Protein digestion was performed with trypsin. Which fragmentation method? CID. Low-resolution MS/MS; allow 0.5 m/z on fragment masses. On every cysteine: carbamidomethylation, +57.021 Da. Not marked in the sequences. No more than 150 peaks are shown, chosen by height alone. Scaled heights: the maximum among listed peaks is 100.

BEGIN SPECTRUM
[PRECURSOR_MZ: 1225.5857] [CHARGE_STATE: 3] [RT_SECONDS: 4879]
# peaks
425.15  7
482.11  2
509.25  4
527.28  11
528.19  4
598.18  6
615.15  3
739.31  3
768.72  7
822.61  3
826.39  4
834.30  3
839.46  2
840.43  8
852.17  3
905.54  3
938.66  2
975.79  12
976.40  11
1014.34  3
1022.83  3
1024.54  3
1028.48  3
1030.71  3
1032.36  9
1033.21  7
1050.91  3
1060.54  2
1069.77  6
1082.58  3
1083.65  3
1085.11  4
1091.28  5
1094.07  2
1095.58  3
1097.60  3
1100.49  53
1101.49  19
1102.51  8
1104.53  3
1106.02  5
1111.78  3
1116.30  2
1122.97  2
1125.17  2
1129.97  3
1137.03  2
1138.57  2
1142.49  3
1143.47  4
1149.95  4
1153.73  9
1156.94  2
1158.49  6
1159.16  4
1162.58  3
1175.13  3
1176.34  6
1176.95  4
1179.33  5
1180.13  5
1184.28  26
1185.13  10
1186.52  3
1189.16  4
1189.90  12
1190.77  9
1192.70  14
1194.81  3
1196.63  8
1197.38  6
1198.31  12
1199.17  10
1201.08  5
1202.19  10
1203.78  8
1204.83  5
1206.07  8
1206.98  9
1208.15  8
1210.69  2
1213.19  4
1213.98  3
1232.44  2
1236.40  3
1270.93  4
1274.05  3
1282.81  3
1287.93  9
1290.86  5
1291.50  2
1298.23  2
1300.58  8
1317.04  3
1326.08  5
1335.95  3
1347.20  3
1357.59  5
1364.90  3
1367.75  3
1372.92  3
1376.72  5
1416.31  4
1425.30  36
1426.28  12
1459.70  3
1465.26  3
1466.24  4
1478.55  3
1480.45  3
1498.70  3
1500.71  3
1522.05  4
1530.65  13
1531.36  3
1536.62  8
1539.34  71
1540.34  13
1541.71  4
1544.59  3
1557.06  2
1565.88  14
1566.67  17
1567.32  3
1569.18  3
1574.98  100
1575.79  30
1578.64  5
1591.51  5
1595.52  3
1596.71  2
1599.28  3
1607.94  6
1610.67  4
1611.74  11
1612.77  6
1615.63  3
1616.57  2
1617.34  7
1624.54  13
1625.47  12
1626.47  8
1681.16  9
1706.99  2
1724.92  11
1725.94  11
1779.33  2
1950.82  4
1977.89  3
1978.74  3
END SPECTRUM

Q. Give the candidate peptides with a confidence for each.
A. NSLLVAPMPTASTSQILGNNECFEPYTSNIYSR
Certainty: near certain, 99%
Could also be: nothing close

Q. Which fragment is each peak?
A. 425.15: y3; 527.28: b5; 528.19: b5 isotope; 598.18: b6; 739.31: y6; 826.39: b8; 840.43: y7; 975.79: y16^2; 1024.54: b10; 1032.36: y17^2; 1095.58: b11; 1100.49: y9; 1101.49: y9 isotope; 1287.93: b24^2; 1326.08: y23^2; 1425.30: y25^2; 1498.70: b15; 1530.65: y27-17^2 or y27-18^2; 1536.62: y12; 1539.34: y27^2; 1565.88: y28-18^2; 1574.98: y28^2; 1611.74: b16; 1612.77: b16 isotope; 1624.54: y29^2; 1681.16: y30^2; 1724.92: b17; 1725.94: b17 isotope; 1950.82: y16

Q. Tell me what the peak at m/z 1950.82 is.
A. For m/z 1950.82, the assignment is y16: the last 16 residues (GNNECFEPYTSNIYSR), charge 1+.

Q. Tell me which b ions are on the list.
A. b5, b6, b8, b10, b11, b15, b16, b17 and b24.

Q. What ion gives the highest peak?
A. For m/z 1574.98, the assignment is y28^2: the last 28 residues (APMPTASTSQILGNNECFEPYTSNIYSR), charge 2+.

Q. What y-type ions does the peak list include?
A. y3, y6, y7, y9, y12, y16, y17, y23, y25, y27, y28, y29 and y30.